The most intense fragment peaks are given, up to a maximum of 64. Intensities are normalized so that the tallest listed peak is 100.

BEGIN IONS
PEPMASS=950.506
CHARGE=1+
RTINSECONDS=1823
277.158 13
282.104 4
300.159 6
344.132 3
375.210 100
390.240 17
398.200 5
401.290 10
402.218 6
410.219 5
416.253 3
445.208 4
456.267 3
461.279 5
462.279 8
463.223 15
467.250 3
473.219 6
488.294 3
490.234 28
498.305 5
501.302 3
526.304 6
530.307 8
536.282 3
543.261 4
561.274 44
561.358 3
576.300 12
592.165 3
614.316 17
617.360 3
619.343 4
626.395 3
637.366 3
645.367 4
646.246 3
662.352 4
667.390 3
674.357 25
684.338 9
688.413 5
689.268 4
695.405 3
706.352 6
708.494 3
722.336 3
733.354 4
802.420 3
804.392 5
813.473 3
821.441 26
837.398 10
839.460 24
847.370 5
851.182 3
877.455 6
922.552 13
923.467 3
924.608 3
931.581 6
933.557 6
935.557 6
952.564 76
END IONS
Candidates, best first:
  LYLADPMK (confidence 99%)
Mods: none; Share of listed intensity explained: 46%; Bonds covered: 6 of 7; Protein match: Signal recognition particle 9 kDa protein (SRP9, P49458); Protein positions: 17-24; Precursor neutral mass: 949.499 Da
Peak annotations: 375.210 (y3), 490.234 (y4), 561.274 (y5), 674.357 (y6), 837.398 (y7), 277.158 (b2), 390.240 (b3), 461.279 (b4), 576.300 (b5), 804.392 (b7), 473.219 (y4-NH3), 543.261 (y5-H2O), 300.159 (int(LAD)), 344.132 (int(DPM)), 463.223 (int(YLAD))

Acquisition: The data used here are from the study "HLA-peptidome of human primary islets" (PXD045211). The sample is from Homo sapiens. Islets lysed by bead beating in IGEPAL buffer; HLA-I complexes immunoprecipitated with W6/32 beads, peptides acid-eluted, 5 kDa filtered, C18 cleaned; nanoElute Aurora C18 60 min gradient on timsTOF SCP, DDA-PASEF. Measurement was carried out with no protease digestion. The instrument was timsTOF SCP.